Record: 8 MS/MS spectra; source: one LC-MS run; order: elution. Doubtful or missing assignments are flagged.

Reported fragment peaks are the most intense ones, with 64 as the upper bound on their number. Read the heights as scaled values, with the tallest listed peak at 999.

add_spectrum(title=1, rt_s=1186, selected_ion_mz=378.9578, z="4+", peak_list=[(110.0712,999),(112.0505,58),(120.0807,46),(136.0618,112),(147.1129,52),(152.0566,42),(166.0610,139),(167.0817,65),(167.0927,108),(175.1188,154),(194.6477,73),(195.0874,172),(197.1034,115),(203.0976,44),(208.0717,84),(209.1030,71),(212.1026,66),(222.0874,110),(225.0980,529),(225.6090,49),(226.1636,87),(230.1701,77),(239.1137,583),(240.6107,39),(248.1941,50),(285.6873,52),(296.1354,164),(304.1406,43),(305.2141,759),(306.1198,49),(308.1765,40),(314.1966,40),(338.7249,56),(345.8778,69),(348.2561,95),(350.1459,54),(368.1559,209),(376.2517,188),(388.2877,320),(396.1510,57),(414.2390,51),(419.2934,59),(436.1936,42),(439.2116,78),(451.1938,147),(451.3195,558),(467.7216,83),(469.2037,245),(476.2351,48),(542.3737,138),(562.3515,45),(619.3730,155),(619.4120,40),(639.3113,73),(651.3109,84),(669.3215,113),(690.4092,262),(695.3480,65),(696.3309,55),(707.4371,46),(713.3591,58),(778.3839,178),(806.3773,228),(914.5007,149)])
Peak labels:
m/z 110.0712: imm(H)
m/z 305.2141: cleaved tag
m/z 239.1137: b2+
m/z 451.3195: y1+
m/z 225.0980: SH internal
m/z 690.4092: y4-NH3+
m/z 469.2037: b4+
m/z 806.3773: b7+
m/z 368.1559: b3+
m/z 778.3839: a7+
m/z 296.1354: SHA internal
m/z 619.3730: y3-NH3+
m/z 914.5007: y6-NH3+
m/z 451.1938: b4-H2O+
m/z 197.1034: SH-CO internal
m/z 669.3215: b6+
m/z 226.1636: y1++
m/z 651.3109: b6-H2O+
m/z 467.7216: b9++
m/z 439.2116: b8++
m/z 209.1030: HA internal
m/z 350.1459: b3-H2O+
m/z 414.2390: y5-NH3++
m/z 707.4371: y4+
m/z 562.3515: y2-NH3+
Candidates, best first:
* THETLSHAGQK[TMTpro] (0.99)
Mods: a TMTpro tag on K11
Chemical formula: C58[13C]7H106N18[15N]2O21
Theoretical neutral mass: 1511.8017 Da
Cleavages seen: 8 of 10
From protein: TPD52 like 1 (Tpd52l1, A0A8I6G8U7)
Neutral mass: 1511.802 Da
Order not fixed by the main ion series: T1-H2, L5-S6

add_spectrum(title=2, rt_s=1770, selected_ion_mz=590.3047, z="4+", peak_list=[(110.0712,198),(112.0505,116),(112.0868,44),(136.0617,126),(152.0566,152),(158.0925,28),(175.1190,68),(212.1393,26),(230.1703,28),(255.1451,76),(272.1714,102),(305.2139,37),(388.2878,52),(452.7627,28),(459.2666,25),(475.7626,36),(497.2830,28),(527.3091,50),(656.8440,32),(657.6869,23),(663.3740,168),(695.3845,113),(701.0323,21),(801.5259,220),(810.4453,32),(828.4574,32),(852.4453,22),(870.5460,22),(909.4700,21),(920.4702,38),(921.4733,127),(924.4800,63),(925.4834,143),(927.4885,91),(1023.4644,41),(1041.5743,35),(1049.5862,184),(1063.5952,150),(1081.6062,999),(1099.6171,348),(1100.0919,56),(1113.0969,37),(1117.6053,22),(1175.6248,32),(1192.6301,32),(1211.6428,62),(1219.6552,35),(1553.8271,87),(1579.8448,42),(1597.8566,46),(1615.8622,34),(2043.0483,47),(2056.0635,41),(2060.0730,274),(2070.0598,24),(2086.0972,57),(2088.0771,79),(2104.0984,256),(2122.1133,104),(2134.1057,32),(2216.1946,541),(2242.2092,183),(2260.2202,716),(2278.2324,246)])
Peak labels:
m/z 110.0712: imm(H)
m/z 1049.5862: y9+
m/z 695.3845: y6+
m/z 272.1714: y2+
m/z 255.1451: y2-NH3+
m/z 175.1190: y1+
m/z 1211.6428: b9-H3PO4+
m/z 2086.0972: b17-H3PO4+
m/z 1597.8566: y15-H2O+
m/z 112.0868: imm(R-NH3)
m/z 305.2139: cleaved tag
m/z 1219.6552: y11-H2O+
m/z 1615.8622: y15+
m/z 497.2830: y4+
m/z 158.0925: y1-NH3+
Candidates, best first:
* [TMTpro]-RS[Phospho]N[Deamidated]GLAHTSPTRPTPQPR (0.70)
Neutral mass: 2357.190 Da

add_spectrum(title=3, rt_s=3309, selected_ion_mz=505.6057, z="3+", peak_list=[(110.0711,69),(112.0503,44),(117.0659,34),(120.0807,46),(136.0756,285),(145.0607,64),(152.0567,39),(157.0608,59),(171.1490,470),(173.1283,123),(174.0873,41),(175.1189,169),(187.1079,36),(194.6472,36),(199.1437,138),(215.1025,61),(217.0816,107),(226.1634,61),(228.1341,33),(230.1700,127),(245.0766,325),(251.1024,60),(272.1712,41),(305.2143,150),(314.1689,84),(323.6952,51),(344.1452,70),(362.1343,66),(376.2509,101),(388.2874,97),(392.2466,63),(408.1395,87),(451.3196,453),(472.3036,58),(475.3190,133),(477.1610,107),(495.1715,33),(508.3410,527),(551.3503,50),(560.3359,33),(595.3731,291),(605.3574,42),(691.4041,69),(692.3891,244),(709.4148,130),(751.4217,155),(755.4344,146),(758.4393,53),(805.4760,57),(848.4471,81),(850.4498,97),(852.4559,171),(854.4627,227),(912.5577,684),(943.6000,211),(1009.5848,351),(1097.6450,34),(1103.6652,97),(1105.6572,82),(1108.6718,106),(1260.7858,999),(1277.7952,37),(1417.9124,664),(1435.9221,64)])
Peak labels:
m/z 508.3410: y2+
m/z 171.1490: a2+
m/z 451.3196: y1+
m/z 595.3731: y3+
m/z 136.0756: imm(Y)
m/z 692.3891: y4-NH3+
m/z 305.2143: cleaved tag
m/z 199.1437: b2+
m/z 709.4148: y4+
m/z 408.1395: DEY internal
m/z 314.1689: b3+
m/z 344.1452: VDE internal
m/z 691.4041: y4-H2O+
m/z 226.1634: y1++
m/z 805.4760: y5-NH3+
m/z 495.1715: DEYS internal
Candidates, best first:
* VVDEYSLNSGK[TMTpro] (0.99)
Mods: a TMTpro tag on K11
Chemical formula: C60[13C]7H108N14[15N]2O23
Theoretical neutral mass: 1513.7949 Da
Cleavages seen: 6 of 10
From protein: Hexokinase-1 (Hk1, P05708)
Neutral mass: 1513.795 Da
Order not fixed by the main ion series: E4-L7

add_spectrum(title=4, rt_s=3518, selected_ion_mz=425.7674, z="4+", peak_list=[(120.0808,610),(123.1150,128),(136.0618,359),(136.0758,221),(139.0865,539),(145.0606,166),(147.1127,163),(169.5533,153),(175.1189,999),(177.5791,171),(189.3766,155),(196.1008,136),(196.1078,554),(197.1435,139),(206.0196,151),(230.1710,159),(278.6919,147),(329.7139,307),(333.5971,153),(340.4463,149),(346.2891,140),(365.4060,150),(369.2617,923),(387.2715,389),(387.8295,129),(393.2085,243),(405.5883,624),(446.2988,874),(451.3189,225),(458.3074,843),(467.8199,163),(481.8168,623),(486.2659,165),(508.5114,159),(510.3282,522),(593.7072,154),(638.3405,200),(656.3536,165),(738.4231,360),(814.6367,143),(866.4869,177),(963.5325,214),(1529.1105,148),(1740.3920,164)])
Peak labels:
m/z 175.1189: y1+
m/z 369.2617: b1++
m/z 446.2988: b3++
m/z 458.3074: y4+
m/z 481.8168: b4++
m/z 510.3282: b5++
m/z 387.2715: y3+
m/z 738.4231: y8+
m/z 963.5325: y11+
m/z 866.4869: y10+
Candidates, best first:
* [TMTpro]-K[TMTpro]PGAGGS[Dehydrated]PALVR (0.85)
Mods: a TMTpro tag on the N-terminus, a TMTpro tag on K1 and dehydration on S7
Chemical formula: C64[13C]14H132N18[15N]4O19
Theoretical neutral mass: 1699.0390 Da
Cleavages seen: 8 of 11
From protein: MAP7 domain-containing protein 1 (Map7d1, A0A8I5ZM56)
Neutral mass: 1699.040 Da
Order not fixed by the main ion series: G6-P8, L10-V11

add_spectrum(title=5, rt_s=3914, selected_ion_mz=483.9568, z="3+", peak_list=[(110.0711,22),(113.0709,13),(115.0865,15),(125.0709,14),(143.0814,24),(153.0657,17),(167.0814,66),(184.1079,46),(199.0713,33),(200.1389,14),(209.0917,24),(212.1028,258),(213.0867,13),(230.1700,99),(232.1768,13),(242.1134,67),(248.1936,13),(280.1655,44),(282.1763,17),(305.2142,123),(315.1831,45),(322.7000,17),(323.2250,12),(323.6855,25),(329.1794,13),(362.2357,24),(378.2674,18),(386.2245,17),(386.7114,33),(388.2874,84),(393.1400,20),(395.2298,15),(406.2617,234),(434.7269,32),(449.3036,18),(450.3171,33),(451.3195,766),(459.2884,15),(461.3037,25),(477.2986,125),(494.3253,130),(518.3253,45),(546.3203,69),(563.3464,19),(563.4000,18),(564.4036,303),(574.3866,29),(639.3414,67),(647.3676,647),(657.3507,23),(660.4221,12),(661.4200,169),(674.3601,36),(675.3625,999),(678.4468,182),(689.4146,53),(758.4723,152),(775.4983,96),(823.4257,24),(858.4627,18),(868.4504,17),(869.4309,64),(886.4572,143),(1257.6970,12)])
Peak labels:
m/z 675.3625: b4+
m/z 451.3195: y1+
m/z 647.3676: a4+
m/z 564.4036: y2+
m/z 212.1028: PN internal
m/z 406.2617: b1+
m/z 678.4468: y3+
m/z 661.4200: y3-NH3+
m/z 758.4723: y4-NH3+
m/z 886.4572: b6+
m/z 477.2986: b2+
m/z 305.2142: cleaved tag
m/z 775.4983: y4+
m/z 546.3203: b3+
m/z 869.4309: b6-NH3+
m/z 184.1079: PN-CO internal
m/z 518.3253: a3+
m/z 199.0713: S[Dehydrated]E internal
m/z 657.3507: b4-H2O+
m/z 378.2674: a1+
m/z 449.3036: a2+
m/z 858.4627: a6+
m/z 868.4504: b6-H2O+
m/z 459.2884: b2-H2O+
Candidates, best first:
* [TMTpro]-TAS[Dehydrated]EPNLK[TMTpro] (0.85)
Mods: a TMTpro tag on the N-terminus, dehydration on S3 and a TMTpro tag on K8
Chemical formula: C52[13C]14H110N12[15N]4O19
Theoretical neutral mass: 1448.8484 Da
Cleavages seen: 7 of 7
Neutral mass: 1448.849 Da
Order not fixed by the main ion series: none

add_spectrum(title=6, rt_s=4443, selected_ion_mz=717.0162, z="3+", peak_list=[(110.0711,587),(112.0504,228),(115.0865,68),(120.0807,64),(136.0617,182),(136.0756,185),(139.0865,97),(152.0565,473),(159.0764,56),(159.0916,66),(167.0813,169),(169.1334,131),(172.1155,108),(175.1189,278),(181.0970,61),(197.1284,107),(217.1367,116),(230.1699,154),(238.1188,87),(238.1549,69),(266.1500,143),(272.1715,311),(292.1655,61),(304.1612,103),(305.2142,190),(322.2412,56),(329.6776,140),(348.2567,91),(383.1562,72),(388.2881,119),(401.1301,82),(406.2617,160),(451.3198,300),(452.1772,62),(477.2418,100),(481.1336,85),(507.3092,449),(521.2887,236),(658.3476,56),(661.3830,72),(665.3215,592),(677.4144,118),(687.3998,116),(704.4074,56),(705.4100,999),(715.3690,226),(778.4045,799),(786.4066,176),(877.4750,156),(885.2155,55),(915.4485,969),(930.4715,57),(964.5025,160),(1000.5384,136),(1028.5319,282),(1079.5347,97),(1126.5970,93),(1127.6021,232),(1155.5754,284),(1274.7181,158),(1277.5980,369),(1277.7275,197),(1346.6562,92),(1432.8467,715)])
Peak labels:
m/z 705.4100: b4+
m/z 778.4045: y7+
m/z 665.3215: y6+
m/z 507.3092: b2+
m/z 175.1189: y1+
m/z 305.2142: cleaved tag
m/z 964.5025: y9+
m/z 406.2617: b1+
m/z 877.4750: y8+
m/z 677.4144: a4+
m/z 687.3998: b4-H2O+
m/z 477.2418: y4+
m/z 1079.5347: y10+
m/z 1346.6562: y13-H3PO4+
m/z 481.1336: PS[Phospho]TN[Deamidated] internal
Candidates, best first:
* [TMTpro]-TTPTPS[Phospho]TN[Deamidated]SVLSTSTNR (0.90)
Mods: a TMTpro tag on the N-terminus, phosphorylation on S6 and deamidation on N8
Chemical formula: C79[13C]7H147N22[15N]2O37P
Theoretical neutral mass: 2148.0272 Da
Cleavages seen: 10 of 16
From protein: Serine/threonine-protein kinase MARK2 (Mark2, O08679)
Neutral mass: 2148.027 Da
Order not fixed by the main ion series: P3-T4, P5-T7, S12-T13, S14-N16

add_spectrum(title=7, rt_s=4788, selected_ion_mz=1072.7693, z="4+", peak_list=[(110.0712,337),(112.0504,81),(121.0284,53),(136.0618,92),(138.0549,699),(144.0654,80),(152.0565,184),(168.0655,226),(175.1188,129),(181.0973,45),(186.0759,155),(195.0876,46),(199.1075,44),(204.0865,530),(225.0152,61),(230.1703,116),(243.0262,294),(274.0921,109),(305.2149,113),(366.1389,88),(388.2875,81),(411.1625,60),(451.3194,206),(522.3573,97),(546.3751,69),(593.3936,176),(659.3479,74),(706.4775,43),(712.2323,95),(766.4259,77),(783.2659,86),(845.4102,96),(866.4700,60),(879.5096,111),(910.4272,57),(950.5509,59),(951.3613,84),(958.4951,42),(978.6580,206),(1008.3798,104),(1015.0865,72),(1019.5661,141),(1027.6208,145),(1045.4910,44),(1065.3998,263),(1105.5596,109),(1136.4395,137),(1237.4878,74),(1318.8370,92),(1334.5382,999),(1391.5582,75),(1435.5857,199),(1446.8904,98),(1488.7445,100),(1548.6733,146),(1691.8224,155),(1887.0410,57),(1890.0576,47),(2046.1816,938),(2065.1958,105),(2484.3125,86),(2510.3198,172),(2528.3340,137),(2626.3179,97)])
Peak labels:
m/z 1334.5382: y13+
m/z 110.0712: imm(H)
m/z 1065.3998: y10+
m/z 978.6580: b3+
m/z 1435.5857: y14+
m/z 1548.6733: y15+
m/z 2528.3340: b19-H3PO4+
m/z 1136.4395: y11+
m/z 175.1188: y1+
m/z 305.2149: cleaved tag
m/z 1008.3798: y9+
m/z 1446.8904: b8-H3PO4+
m/z 2626.3179: b19+
m/z 712.2323: y5+
m/z 1318.8370: b7-H3PO4+
m/z 783.2659: y6+
m/z 951.3613: y8+
m/z 1237.4878: y12+
m/z 546.3751: b4++
m/z 411.1625: SHGE internal
Candidates, best first:
* [TMTpro]-K[TMTpro]LQLGTS[Phospho]QEGQGQTASHGELLTPTAGGPAAGC[Carbamidomethyl]C[Carbamidomethyl]C[Carbamidomethyl]R with an M+1 precursor (0.50)
* [TMTpro]-K[TMTpro]LQLGT[Phospho]SQEGQGQTASHGELLTPTAGGPAAGC[Carbamidomethyl]C[Carbamidomethyl]C[Carbamidomethyl]R with an M+1 precursor (0.30)
* [TMTpro]-K[TMTpro]LQLGTSQEGQGQTAS[Phospho]HGELLTPTAGGPAAGC[Carbamidomethyl]C[Carbamidomethyl]C[Carbamidomethyl]R with an M+1 precursor (0.10)
* [TMTpro]-K[TMTpro]LQLGTSQEGQGQT[Phospho]ASHGELLTPTAGGPAAGC[Carbamidomethyl]C[Carbamidomethyl]C[Carbamidomethyl]R with an M+1 precursor (0.05)
The peaks do not settle the modification site.
From protein: Calcium/calmodulin-dependent protein kinase type 1 (Camk1, Q63450)
Neutral mass: 4287.048 Da (M+1 peak)

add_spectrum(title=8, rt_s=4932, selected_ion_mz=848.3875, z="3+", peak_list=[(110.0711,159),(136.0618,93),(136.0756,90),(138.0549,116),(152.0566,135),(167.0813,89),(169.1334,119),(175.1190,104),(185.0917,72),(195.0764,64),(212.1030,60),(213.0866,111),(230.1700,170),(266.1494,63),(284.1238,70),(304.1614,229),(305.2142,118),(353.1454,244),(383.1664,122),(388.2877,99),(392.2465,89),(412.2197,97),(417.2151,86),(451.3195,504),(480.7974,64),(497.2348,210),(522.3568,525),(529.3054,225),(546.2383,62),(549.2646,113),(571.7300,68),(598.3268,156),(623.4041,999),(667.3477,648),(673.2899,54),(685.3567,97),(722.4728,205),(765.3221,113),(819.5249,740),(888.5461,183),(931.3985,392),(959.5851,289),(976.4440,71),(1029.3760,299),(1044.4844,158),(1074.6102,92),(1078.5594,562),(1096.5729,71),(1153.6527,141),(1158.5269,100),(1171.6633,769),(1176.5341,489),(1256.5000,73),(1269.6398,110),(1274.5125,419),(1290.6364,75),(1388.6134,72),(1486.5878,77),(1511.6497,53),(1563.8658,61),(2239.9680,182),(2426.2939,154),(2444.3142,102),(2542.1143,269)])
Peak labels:
m/z 623.4041: y3+
m/z 1171.6633: y9-H3PO4+
m/z 819.5249: y5+
m/z 522.3568: y2+
m/z 451.3195: y1+
m/z 1176.5341: b8-H3PO4+
m/z 1274.5125: b8+
m/z 1029.3760: b6-H2O+
m/z 959.5851: y7-H3PO4+
m/z 529.3054: b2+
m/z 722.4728: y4+
m/z 888.5461: y6-H3PO4+
m/z 110.0711: imm(H)
m/z 598.3268: b3-H3PO4+
m/z 383.1664: b4-H3PO4++
m/z 305.2142: cleaved tag
m/z 765.3221: b4-H3PO4+
m/z 213.0866: PD internal
m/z 1269.6398: y9+
m/z 412.2197: PSLN internal
m/z 1074.6102: y8-H3PO4+
m/z 167.0813: PS-H2O internal
m/z 392.2465: b1+
m/z 1486.5878: b10+
m/z 1256.5000: b8-H2O+
m/z 185.0917: PS internal
m/z 1388.6134: b10-H3PO4+
m/z 284.1238: PDA internal
m/z 571.7300: b7-H2O++
m/z 212.1030: NP internal
Candidates, best first:
* [TMTpro]-SHS[Phospho]S[Phospho]PSLNPDAS[Phospho]PVTAK[TMTpro] (0.95)
Mods: a TMTpro tag on the N-terminus, phosphorylation on S3, phosphorylation on S4, phosphorylation on S12 and a TMTpro tag on K17
Chemical formula: C87[13C]14H168N23[15N]4O42P3
Theoretical neutral mass: 2542.1404 Da
Cleavages seen: 9 of 16
From protein: Pleckstrin and Sec7 domain containing 3 (Psd3, A0A8I5Y8H6)
Neutral mass: 2542.141 Da
Order not fixed by the main ion series: S3-N8, P9-D10, A11-S12

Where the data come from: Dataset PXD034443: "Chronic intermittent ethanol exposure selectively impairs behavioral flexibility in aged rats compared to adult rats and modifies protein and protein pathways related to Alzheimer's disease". The sample material stems from Rattus norvegicus. Sample details: material: hippocampus; time: young adult (8 weeks old at start); extract: phosphopeptide enrichment; tmt mix: ethanol gavage and water gavage rats; fraction: 10. The proteins underwent trypsin digestion. Data acquired on Q Exactive HF.